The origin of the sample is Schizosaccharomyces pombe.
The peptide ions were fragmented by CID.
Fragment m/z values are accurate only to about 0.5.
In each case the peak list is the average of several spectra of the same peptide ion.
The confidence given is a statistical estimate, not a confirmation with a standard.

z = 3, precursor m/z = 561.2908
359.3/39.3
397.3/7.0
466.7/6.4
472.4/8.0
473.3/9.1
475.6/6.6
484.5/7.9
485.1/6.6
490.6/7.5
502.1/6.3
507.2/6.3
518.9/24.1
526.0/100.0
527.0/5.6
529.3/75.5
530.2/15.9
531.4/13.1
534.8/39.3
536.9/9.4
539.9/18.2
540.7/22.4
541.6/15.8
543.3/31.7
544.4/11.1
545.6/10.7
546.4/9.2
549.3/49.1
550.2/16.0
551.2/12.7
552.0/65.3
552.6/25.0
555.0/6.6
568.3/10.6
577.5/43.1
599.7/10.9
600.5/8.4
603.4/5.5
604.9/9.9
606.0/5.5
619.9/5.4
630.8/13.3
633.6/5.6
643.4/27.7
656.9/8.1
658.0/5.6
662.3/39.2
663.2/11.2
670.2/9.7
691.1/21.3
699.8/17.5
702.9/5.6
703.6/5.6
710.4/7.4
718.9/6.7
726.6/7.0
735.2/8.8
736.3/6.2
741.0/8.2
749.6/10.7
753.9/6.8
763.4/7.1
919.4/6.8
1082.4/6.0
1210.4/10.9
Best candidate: AIVLSGGSSM[+15.9949]YAGLPSR [0.99]
Mods: oxidation on M10 | Intensity explained: 34% | Cleavages seen: 9 of 16 | From protein: Actin-related protein 2 (arp2, Q9UUJ1) | Location: 296-312 | Residues the ladder does not order: A1-I2, G6-M10, P15-R17
Peak identities: 359.3 is y3 | 397.3 is b4 | 472.4 is y4 | 484.5 is b5 | 529.3 is y5 | 530.2 is y5 isotope | 568.3 is b12-H2O^2+ | 577.5 is b12^2+ | 599.7 is y12^2+ | 643.4 is y13^2+ | 662.3 is b14^2+ | 691.1 is y14-H2O^2+ | 699.8 is y14^2+ | 749.6 is y15^2+ | 763.4 is y7 | 919.4 is b10 | 1082.4 is b11